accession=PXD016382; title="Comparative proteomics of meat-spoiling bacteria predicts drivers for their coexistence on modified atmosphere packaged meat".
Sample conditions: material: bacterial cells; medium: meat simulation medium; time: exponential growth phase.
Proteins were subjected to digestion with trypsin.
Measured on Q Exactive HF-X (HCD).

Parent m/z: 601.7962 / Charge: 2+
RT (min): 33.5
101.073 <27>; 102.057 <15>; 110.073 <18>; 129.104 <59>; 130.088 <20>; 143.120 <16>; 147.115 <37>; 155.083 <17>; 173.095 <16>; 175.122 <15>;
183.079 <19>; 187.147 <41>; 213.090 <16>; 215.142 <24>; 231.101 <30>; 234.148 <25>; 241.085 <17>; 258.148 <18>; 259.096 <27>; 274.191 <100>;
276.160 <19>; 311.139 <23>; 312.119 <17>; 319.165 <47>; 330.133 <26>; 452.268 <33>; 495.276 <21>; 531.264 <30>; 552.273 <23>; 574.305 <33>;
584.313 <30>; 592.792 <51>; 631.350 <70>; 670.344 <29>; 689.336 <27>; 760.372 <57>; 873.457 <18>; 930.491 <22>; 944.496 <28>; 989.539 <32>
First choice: EEAIAHFEEK
Posterior probability: 0.99
Calculated mass: 1201.5615 Da
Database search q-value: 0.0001
Protein: Polyribonucleotide nucleotidyltransferase (pnp, A0A7Z8CYB3)
Order not shown by the fragments: F7-E8
Fragment annotation: 129.10 = y1-18; 760.37 = y6; 592.79 = prec-18^2+; 147.12 = y1; 231.10 = a2; 944.50 = y8; 689.34 = y5; 259.10 = b2; 330.13 = b3; 552.27 = y4; 130.09 = y1-17; 276.16 = y2; 258.15 = y2-18; 873.46 = y7; 110.07 = imm. H; 312.12 = b3-18; 241.09 = b2-18; 102.06 = a1